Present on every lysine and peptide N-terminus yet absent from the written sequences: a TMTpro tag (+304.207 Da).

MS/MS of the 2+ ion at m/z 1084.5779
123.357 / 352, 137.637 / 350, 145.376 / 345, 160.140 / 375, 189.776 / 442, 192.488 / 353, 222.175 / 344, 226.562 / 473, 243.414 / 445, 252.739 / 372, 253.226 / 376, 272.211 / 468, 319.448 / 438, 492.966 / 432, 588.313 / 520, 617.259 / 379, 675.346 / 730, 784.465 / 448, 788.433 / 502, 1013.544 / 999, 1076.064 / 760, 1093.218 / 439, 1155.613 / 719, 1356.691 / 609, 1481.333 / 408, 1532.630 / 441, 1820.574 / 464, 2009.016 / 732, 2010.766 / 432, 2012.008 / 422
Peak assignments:
588.313: y6
675.346: y7 +S
788.433: y8 +L
1013.544: y10 +PQ
1356.691: y13 +SQQ
1155.613: b7
1076.064: parent-NH3^2+
Sequence: LEQHSQQPQLSPATSGR (probable)
Share of listed intensity explained: 33%
Cleavages seen: 5 of 16
Species: Mus musculus
Measured neutral mass: 2167.141 Da
Order not fixed by the main ion series: L1-H4, S5-Q7, P8-Q9, P12-R17

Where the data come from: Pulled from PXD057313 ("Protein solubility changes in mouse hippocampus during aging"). The sample was prepared from Mus musculus. Digestion protease: trypsin. The instrument was Orbitrap Exploris 480, and the fragmentation method was HCD.